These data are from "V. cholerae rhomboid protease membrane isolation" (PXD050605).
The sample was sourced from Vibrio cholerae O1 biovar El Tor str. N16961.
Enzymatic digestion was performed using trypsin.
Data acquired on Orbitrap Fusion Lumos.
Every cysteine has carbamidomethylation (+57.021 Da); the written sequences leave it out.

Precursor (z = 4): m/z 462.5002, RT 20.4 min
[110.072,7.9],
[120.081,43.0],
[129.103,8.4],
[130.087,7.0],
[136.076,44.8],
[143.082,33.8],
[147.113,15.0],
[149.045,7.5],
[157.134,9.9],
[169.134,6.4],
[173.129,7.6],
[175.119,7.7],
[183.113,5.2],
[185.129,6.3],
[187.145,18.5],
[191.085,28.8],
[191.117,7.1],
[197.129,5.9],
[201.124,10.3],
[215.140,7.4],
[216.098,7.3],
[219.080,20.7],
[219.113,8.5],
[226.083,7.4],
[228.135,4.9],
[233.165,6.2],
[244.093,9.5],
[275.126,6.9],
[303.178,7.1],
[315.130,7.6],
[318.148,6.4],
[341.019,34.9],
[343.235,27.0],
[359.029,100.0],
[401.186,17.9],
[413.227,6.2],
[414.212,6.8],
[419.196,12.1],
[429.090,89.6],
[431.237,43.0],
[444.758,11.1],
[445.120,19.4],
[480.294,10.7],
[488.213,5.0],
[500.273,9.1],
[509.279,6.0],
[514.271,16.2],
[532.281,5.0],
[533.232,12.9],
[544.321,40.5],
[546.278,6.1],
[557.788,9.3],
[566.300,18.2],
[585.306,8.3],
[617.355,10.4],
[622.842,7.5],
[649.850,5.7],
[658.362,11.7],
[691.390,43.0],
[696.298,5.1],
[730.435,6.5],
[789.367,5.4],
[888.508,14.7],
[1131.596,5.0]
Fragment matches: 147.113 -> y1+ | 343.235 -> y3+ | 480.294 -> y4+ | 617.355 -> y5+ | 730.435 -> y6+ | 888.508 -> y8+ | 444.758 -> y8++ | 509.279 -> y9++ | 1131.596 -> y10+ | 566.300 -> y10++ | 622.842 -> y11++ | 658.362 -> y12++ | 219.080 -> b2+ | 318.148 -> b3+ | 419.196 -> b4+ | 532.281 -> b5+ | 129.103 -> y1-H2O+ | 130.087 -> y1-NH3+ | 500.273 -> y9-H2O++ | 557.788 -> y10-NH3++ | 649.850 -> y12-NH3++ | 401.186 -> b4-H2O+ | 514.271 -> b5-H2O+ | 585.306 -> b6-H2O+ | 191.085 -> a2+ | 110.072 -> imm(H)
Putative peptide: SMVTIALNEGTLHHPVK
Probability: 99%
Lower-ranked matches: n/a
Chemical formula: C81H135N23O24S; Mass error: -2.9 ppm; Backbone bonds with an ion: 13 of 16; Protein: Small ribosomal subunit protein uS5 (rpsE, Q9KP01); Protein positions: 71-87; Organism: Vibrio cholerae; Neutral mass: 1845.972 Da